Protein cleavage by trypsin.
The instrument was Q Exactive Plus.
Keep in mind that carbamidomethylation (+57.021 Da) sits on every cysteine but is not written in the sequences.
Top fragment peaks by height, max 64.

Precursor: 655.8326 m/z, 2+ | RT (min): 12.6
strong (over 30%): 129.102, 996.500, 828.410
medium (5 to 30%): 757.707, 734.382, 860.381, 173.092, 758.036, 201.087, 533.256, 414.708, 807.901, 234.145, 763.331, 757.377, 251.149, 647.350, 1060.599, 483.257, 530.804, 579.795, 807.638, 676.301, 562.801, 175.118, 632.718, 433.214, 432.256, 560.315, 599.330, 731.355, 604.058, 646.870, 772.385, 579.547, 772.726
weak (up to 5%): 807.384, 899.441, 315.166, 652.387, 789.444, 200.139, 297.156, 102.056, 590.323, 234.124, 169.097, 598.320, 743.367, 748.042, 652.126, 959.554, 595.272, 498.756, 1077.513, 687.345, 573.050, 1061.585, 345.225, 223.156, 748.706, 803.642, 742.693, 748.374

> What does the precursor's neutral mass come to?
1309.651 Da, found by subtracting 1.00728 from the m/z and multiplying the difference by 2.

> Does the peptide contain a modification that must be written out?
No, nothing to report.

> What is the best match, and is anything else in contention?
DAKPAPPTPSDSK, probability 99%

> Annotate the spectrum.
234.145: y2 +SK, 533.256: y5 +PSD, 731.355: y7 +PT, 828.410: y8 +P, 414.708: y8 2+, 899.441: y9 +A, 996.500: y10 +P, 498.756: y10 2+, 562.801: y11 2+ +K, 598.320: y12 2+ +A, 315.166: b3 +DAK, 483.257: b5 +PA, 1077.513: b11, 129.102: y1-H2O, 297.156: b3-H2O, 595.272: int PPTPSD

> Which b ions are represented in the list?
b3, b5 and b11.

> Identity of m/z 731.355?
m/z 731.355 = y7; the last 7 residues (PTPSDSK), charge 1+.